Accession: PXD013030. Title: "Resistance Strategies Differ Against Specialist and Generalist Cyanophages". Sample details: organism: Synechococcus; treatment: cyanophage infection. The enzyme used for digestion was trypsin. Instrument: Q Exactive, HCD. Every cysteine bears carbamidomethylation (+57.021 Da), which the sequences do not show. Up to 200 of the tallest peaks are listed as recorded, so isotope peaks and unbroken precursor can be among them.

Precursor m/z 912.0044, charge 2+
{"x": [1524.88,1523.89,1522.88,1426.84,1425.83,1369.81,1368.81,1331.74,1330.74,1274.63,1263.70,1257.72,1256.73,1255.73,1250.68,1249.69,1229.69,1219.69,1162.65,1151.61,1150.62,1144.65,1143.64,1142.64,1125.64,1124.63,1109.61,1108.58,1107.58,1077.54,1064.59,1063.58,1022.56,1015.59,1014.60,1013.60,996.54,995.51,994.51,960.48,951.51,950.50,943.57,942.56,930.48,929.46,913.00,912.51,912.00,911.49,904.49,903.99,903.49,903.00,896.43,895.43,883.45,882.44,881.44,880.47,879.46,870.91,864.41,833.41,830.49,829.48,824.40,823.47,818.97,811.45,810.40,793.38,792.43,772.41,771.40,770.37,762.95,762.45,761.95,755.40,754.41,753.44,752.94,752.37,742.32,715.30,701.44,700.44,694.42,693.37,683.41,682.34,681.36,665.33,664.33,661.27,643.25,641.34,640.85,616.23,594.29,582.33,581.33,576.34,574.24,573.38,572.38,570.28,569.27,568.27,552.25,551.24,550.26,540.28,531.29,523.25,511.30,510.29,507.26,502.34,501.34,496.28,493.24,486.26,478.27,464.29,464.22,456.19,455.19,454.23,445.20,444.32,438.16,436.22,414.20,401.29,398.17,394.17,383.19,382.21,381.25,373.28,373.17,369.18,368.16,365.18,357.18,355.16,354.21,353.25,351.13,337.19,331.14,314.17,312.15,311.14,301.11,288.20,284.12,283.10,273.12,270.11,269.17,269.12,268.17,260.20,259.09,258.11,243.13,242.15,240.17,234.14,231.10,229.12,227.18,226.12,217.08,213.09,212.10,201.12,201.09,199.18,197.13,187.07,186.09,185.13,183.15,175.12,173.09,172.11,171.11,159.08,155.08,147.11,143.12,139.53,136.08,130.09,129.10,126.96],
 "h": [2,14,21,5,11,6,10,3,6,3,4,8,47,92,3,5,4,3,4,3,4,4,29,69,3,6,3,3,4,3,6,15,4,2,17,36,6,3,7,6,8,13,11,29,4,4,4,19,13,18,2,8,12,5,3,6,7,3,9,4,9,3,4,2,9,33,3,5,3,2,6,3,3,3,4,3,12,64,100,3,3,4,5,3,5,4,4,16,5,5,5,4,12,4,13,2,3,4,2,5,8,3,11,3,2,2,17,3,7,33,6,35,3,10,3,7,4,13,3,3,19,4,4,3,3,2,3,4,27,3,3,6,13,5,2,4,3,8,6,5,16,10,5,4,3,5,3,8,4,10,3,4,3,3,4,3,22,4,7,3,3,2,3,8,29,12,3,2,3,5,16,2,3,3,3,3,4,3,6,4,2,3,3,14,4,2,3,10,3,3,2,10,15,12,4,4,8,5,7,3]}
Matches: {"DANPGIIEALEQAGALLK": "90%"}
Modifications: none | Chemical formula: C80H135N21O27 | Cleavages seen: 16 of 17 | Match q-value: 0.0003 | Neutral mass: 1821.994 Da | Order not fixed by the main ion series: D1-A2
Labelled peaks:
- y1, 147.11
- y2, 260.20
- y3, 373.28
- y4, 444.32
- y5, 501.34
- y6, 572.38
- y7, 700.44
- y8, 829.48
- y9, 942.56
- y10, 1013.60
- y11, 1142.64
- y12, 1255.73
- y13, 1368.81
- y14, 1425.83
- y15, 1522.88
- y15^2, 761.95
- y16^2, 818.97
- b2, 187.07
- b3, 301.11
- b4, 398.17
- b5, 455.19
- b6, 568.27
- b7, 681.36
- b8, 810.40
- b9, 881.44
- b10, 994.51
- y1-18, 129.10
- y1-17, 130.09
- y7-17, 683.41
- y11-18, 1124.63
- y15-18^2, 752.94
- b3-18, 283.10
- b5-17, 438.16
- b6-18, 550.26
- b6-17, 551.24
- b7-17, 664.33
- b8-17, 793.38
- b9-17, 864.41
- a2, 159.08
- a3, 273.12
- a6, 540.28
- p-17^2, 903.49
- p^2, 912.00
- internal GI-28, 143.12
- internal PG, 155.08
- internal GI, 171.11
- internal EA-28, 173.09
- internal AL, 185.13
- internal AN, 186.09
- internal II-28, 199.18
- internal EA, 201.09
- internal NP, 212.10
- internal II, 227.18
- internal GAL, 242.15
- internal IE, 243.13
- internal EQ, 258.11
- internal PGI, 268.17
- internal NPG, 269.12
- internal IEA, 314.17
- internal PGII, 381.25
- internal NPGI, 382.21
- internal PGIIE, 510.29
- internal PGIIEA, 581.33
- internal PGI isotope, 269.17
- b5 isotope, 456.19
- y5 isotope, 502.34
- internal PGIIE isotope, 511.30
- b6-17 isotope, 552.25
- b6 isotope, 569.27
- y6 isotope, 573.38
- internal PGIIEA isotope, 582.33
- b7-17 isotope, 665.33
- y7 isotope, 701.44
- y15-18^2 isotope, 753.44
- y15^2 isotope, 762.45
- y15^2 2nd isotope, 762.95
- y8 isotope, 830.49
- b9 isotope, 882.44
- p-17^2 isotope, 903.99
- y9 isotope, 943.57
- b10 isotope, 995.51
- y10 isotope, 1014.60
- y11-18 isotope, 1125.64
- y11 isotope, 1143.64
- y11 2nd isotope, 1144.65
- y12 isotope, 1256.73
- y12 2nd isotope, 1257.72
- y13 isotope, 1369.81
- y14 isotope, 1426.84
- y15 isotope, 1523.89
- y15 2nd isotope, 1524.88